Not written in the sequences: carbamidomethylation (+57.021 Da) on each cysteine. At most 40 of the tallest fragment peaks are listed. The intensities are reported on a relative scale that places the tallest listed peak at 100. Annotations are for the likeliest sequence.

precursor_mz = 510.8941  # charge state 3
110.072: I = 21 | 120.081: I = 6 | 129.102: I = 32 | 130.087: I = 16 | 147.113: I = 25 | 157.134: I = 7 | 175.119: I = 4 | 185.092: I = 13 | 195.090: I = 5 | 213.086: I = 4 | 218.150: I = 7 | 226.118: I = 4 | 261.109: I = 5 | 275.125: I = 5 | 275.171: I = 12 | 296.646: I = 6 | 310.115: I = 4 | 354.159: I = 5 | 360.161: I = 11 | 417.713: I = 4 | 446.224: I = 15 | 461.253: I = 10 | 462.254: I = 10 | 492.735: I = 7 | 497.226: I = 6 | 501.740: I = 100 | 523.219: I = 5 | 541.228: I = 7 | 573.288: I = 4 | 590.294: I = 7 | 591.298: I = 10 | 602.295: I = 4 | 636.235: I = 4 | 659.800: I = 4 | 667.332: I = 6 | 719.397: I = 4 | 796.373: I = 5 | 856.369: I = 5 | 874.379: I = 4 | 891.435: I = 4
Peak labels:
immonium H	110.072
a2	185.092
y3	360.161
immonium F	120.081
y4	497.226
y6	667.332
y7	796.373
y12(2+)	659.800
b2	213.086
y11(2+)	602.295
b6	636.235
b6-17(2+)	310.115
What it could be:
1. DPDGHNVEAVHHGF [99%]
PTMs: none | Theoretical neutral mass: 1529.6648 Da | Bonds covered: 7 of 13 | Measured neutral mass: 1529.660 Da

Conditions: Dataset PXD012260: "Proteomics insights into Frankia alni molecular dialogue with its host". Species sampled: Frankia alni ACN14a. Proteomic profiling of the nitrogen-fixing actinobacterium Frankia alni ACN14a to define proteins involved in its molecular dialogue with its actinorhizal plant host. Sample conditions: strain: ACN14a. Proteolytic enzyme: trypsin. The mass spectrometer used for acquisition was Q Exactive.